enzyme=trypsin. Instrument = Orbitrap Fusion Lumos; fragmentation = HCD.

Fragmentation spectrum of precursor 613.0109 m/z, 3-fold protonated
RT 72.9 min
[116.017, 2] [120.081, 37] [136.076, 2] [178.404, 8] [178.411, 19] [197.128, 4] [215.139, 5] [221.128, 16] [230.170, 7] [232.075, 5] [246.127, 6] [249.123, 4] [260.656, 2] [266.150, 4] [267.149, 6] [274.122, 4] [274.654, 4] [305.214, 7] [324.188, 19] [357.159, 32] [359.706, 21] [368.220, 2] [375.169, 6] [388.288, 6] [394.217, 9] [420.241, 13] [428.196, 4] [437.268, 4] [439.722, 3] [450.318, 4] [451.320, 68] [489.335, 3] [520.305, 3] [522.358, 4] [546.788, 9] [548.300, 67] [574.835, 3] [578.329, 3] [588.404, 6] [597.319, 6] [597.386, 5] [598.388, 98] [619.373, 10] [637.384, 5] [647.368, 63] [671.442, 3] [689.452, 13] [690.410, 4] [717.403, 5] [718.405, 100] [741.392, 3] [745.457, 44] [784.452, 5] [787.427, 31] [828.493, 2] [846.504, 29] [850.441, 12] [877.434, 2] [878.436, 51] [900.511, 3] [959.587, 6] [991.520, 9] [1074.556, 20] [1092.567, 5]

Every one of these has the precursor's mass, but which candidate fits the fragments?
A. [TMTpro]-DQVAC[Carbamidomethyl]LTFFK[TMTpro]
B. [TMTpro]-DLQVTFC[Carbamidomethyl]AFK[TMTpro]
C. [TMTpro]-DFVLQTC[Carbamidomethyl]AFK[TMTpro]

Option A: [TMTpro]-DQVAC[Carbamidomethyl]LTFFK[TMTpro]. Match counts for b and y ions: 12 for A, 3 for B and 3 for C.

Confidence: almost certain, 99%
Assigned peaks: 451.320 is y1 | 598.388 is y2 | 745.457 is y3 | 846.504 is y4 | 959.587 is y5 | 420.241 is b1 | 548.300 is b2 | 647.368 is b3 | 718.405 is b4 | 878.436 is b5 | 991.520 is b6 | 1092.567 is b7 | 828.493 is y4-H2O | 1074.556 is b7-H2O | 520.305 is a2 | 619.373 is a3 | 690.410 is a4 | 850.441 is a5 | 197.128 is int. LT-H2O | 215.139 is int. LT | 221.128 is int. TF-CO | 232.075 is int. AC[Carbamidomethyl] | 246.127 is int. C[Carbamidomethyl]L-CO | 249.123 is int. TF | 274.122 is int. C[Carbamidomethyl]L | 357.159 is int. C[Carbamidomethyl]LT-H2O | 375.169 is int. C[Carbamidomethyl]LT | 120.081 is Imm-F | 305.214 is intact tag